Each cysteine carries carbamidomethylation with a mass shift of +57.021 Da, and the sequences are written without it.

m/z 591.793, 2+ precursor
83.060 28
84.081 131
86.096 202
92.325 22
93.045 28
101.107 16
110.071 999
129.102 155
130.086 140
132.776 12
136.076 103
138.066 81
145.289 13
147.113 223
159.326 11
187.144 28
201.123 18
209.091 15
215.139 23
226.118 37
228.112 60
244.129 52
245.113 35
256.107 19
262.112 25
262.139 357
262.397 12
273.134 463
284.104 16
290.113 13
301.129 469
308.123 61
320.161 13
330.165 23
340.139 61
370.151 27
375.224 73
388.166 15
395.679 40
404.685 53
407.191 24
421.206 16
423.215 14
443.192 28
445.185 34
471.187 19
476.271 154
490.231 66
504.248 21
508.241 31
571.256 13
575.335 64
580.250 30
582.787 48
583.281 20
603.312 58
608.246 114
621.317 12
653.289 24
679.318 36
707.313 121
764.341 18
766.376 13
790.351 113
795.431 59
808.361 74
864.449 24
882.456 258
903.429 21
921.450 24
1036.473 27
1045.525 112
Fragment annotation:
  147.113 y_1
  262.139 y_2
  375.224 y_3
  476.271 y_4
  575.335 y_5
  795.431 y_7
  882.456 y_8
  1045.525 y_9
  301.129 b_2
  388.166 b_3
  445.185 b_4
  608.246 b_5
  707.313 b_6
  808.361 b_7
  404.685 b_7(2+)
  921.450 b_8
  1036.473 b_9
  129.102 y_1-H2O
  130.086 y_1-NH3
  244.129 y_2-H2O
  245.113 y_2-NH3
  864.449 y_8-H2O
  370.151 b_3-H2O
  790.351 b_7-H2O
  395.679 b_7-H2O(2+)
  903.429 b_8-H2O
  273.134 a_2
  580.250 a_5
  679.318 a_6
  582.787 parent-H2O(2+)
  583.281 parent-NH3(2+)
  187.144 internal TI-CO
  201.123 internal VT
  215.139 internal TI
  290.113 internal YSG-H2O
  308.123 internal YSG
  320.161 internal GYV
  330.165 internal TID
  407.191 internal SGYV
  421.206 internal GYVT
  471.187 internal YSGY
  84.081 K-NH3 immonium
  86.096 L/I immonium
  101.107 K immonium
  110.071 H immonium
  136.076 Y immonium
Top candidate: HYSGYVTIDK, 0.99
Formula: C54H79N13O17; Calculated monoisotopic mass: 1181.5717 Da; Intensity explained: 87%; Backbone bonds with an ion: 9 of 9; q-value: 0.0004; Neutral mass: 1181.571 Da; Order not fixed by the main ion series: none

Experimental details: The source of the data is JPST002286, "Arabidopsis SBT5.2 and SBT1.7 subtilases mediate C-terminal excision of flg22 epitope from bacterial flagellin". Sample conditions: organism: Arabidopsis thaliana; strain: Columbia; material: native 2D gel piece of submerged culture medium; genotype: wild type; medium: B5 liquid medium with 1% sucrose; extract: in-gel Lys-C/trypsin digest. The proteins were cleaved with trypsin. Instrument used: Q Exactive. Fragmentation used: HCD.